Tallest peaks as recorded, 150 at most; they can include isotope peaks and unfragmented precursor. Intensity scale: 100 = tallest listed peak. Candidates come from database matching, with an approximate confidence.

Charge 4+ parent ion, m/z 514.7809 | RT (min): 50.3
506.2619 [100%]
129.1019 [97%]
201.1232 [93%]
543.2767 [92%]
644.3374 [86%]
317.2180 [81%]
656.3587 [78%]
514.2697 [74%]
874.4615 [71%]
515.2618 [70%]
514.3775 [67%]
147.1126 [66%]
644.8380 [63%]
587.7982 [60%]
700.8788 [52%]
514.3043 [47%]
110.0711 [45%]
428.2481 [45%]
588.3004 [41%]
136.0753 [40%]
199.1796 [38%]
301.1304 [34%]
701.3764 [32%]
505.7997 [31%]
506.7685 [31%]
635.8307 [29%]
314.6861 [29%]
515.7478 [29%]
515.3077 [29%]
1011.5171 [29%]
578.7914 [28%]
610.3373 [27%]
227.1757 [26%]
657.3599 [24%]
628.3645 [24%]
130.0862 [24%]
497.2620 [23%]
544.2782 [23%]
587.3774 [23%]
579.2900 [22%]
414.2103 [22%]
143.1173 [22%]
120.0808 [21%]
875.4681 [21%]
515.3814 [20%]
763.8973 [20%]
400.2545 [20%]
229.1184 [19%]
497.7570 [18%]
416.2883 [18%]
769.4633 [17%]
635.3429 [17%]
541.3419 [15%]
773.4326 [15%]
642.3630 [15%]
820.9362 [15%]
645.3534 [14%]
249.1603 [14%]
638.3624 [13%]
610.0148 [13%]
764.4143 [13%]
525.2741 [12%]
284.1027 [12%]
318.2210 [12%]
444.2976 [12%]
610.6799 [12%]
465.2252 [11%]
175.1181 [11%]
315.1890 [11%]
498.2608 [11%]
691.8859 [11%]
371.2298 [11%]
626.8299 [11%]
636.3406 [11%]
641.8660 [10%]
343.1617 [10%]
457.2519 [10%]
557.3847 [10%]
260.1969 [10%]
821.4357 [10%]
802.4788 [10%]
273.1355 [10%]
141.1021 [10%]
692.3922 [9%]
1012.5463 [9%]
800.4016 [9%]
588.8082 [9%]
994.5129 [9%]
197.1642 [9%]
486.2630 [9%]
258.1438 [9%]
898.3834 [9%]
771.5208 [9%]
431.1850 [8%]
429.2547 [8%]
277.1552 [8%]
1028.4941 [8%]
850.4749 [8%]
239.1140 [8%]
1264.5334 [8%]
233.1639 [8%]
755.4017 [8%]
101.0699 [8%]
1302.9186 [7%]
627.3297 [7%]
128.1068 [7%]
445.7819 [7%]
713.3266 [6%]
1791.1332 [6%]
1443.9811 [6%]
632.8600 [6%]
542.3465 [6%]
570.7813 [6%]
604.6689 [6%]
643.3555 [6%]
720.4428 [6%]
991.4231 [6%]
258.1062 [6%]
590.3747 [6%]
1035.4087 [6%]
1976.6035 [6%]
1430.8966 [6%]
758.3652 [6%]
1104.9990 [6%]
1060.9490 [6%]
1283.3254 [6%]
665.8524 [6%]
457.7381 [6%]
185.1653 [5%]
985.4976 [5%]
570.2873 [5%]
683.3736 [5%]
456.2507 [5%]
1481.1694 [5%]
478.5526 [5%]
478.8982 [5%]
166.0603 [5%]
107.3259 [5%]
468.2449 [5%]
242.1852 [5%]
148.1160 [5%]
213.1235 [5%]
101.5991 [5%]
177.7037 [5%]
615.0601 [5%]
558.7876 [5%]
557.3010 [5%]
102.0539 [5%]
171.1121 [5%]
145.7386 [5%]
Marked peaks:
  147.11 y1
  260.20 y2
  317.22 y3
  416.29 y4
  874.46 y8
  1011.52 y9
  506.26 y9 2+
  587.80 y10 2+
  644.34 y11 2+
  700.88 y12 2+
  229.12 b2
  486.26 b4
  543.28 b5
  656.36 b6
  642.36 b11 2+
  763.90 b13 2+
  129.10 y1-H2O
  130.09 y1-NH3
  242.19 y2-H2O
  755.40 y7-H2O
  497.26 y9-H2O 2+
  497.76 y9-NH3 2+
  578.79 y10-H2O 2+
  635.34 y11-H2O 2+
  635.83 y11-NH3 2+
  691.89 y12-H2O 2+
  468.24 b4-H2O
  525.27 b5-H2O
  201.12 a2
  628.36 a6
  143.12 int. GL-CO
  171.11 int. GL
  199.18 int. LL-CO
  227.18 int. LL
  239.11 int. HT
  249.16 int. LY-CO
  258.14 int. KE
  273.14 int. YH-CO
  277.16 int. LY
  301.13 int. YH
  371.23 int. LKE
  414.21 int. LYH
  428.25 int. LKEG
  515.26 int. LYHT
  102.05 immonium E
  110.07 immonium H
  136.08 immonium Y
  148.12 y1 13C
  318.22 y3 13C
  429.25 int. LKEG 13C
  498.26 y9-NH3 2+ 13C
  506.77 y9 2+ 13C
  544.28 b5 13C
  579.29 y10-H2O 2+ 13C
  588.30 y10 2+ 13C
  644.84 y11 2+ 13C
  657.36 b6 13C
  692.39 y12-H2O 2+ 13C
  701.38 y12 2+ 13C
  875.47 y8 13C
What it could be:
1) DLKEGLLLYHTENNVGLK (confident)
Modified residues: none
Calculated monoisotopic mass: 2055.1001 Da
Matched intensity: 65%
Protein match: Tetraspanin-9 (TSPAN9, O75954)
Position in protein: 118-135
Organism: Homo sapiens
Precursor neutral mass: 2055.094 Da
Residues the ladder does not order: D1-L2, K3-E4, E12-N13

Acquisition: The biological material was derived from Homo sapiens. The digest was prepared with trypsin. Fragmentation method: HCD.